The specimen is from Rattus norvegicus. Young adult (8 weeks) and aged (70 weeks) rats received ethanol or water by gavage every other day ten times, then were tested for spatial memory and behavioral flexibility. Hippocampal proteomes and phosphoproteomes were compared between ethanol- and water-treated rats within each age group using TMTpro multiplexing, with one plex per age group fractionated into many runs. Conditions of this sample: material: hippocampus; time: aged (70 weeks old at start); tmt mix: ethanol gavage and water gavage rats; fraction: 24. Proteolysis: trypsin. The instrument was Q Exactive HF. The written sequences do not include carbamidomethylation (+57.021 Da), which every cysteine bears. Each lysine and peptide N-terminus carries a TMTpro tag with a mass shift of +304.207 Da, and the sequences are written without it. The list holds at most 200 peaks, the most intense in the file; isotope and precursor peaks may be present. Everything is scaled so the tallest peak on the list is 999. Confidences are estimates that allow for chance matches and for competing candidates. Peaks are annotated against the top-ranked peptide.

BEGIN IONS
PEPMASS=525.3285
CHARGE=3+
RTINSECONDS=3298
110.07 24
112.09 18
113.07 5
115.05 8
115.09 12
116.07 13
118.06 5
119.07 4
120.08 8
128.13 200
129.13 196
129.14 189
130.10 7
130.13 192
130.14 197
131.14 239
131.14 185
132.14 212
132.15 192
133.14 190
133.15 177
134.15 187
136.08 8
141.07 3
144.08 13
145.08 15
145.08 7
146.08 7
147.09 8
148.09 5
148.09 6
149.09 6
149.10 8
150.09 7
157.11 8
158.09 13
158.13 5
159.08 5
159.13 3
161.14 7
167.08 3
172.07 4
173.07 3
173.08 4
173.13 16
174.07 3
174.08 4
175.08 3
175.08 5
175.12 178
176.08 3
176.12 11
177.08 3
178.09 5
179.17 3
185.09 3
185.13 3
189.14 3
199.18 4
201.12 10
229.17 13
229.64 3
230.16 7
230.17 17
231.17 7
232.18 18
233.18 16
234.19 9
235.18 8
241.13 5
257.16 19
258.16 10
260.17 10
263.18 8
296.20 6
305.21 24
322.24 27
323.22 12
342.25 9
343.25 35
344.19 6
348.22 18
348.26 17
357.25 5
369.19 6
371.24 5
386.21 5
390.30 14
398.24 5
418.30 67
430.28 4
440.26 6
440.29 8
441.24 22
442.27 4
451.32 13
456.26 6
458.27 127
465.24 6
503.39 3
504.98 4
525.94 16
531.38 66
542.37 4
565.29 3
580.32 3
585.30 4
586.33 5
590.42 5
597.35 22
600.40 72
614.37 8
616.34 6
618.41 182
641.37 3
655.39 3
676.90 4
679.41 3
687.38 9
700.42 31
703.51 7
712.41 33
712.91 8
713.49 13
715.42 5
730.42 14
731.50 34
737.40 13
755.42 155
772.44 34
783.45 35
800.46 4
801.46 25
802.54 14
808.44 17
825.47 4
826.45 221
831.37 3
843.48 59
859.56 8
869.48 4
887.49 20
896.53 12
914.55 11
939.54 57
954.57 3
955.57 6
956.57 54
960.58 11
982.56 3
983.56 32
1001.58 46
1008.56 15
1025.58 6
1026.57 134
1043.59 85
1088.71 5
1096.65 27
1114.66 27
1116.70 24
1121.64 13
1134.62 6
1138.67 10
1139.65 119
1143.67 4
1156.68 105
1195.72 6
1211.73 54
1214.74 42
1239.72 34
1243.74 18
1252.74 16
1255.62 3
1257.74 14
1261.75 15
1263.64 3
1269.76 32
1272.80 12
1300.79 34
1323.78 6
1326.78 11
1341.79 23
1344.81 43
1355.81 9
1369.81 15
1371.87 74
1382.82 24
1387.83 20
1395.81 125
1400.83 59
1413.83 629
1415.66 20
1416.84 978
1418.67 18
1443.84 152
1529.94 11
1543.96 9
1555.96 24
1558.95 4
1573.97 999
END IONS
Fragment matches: y1 +R at 175.12, y4 +PSV at 458.27, y4++ at 229.64, y5 +R at 614.37, y6 +T at 715.42, y7 +G at 772.44, y8 +A at 843.48, y9 +I at 956.57, y10 +S at 1043.59, y11 +L at 1156.68, b1 +L at 418.30, b2 +L at 531.38, b3 +S at 618.41, b4 +I at 731.50, b5 +A at 802.54, b6 +G at 859.56, b8 +TR at 1116.70, b10 +PS at 1300.79, y1-H2O at 157.11, y1-NH3 at 158.09, y2-NH3 at 257.16, y3-NH3 at 344.19, y4-H2O at 440.26, y4-NH3 at 441.24, y5-NH3 at 597.35, y7-NH3 at 755.42, y8-H2O at 825.47, y8-NH3 at 826.45, y9-NH3 at 939.54, y10-H2O at 1025.58, y10-NH3 at 1026.57, y11-H2O at 1138.67, y11-NH3 at 1139.65, b3-H2O at 600.40, b4-H2O at 713.49, a1 at 390.30, a2 at 503.39, a3 at 590.42, a4 at 703.51, a8 at 1088.71, a10 at 1272.80, parent at 1573.97, int(AGTR) at 386.21, imm R-NH3 at 112.09, whole tag at 305.21, tag reporter at 128.13, tag reporter at 129.13, tag reporter at 129.14, tag reporter at 130.13, tag reporter at 130.14, tag reporter at 131.14, tag reporter at 131.14, tag reporter at 132.14, tag reporter at 132.15, tag reporter at 133.14, tag reporter at 133.15, tag reporter at 134.15, y1 13C at 176.12
Leading candidate: LLSIAGTRPSVR
Assignment confidence: 0.99
Modifications: only the fixed ones; Elemental formula: C63[13C]7H125N19[15N]2O19; Monoisotopic mass: 1572.9636 Da; Precursor error: +0.0 ppm; Bonds covered: 10 of 11; Observed mass: 1572.964 Da; Residues whose order the peaks leave open: P9-S10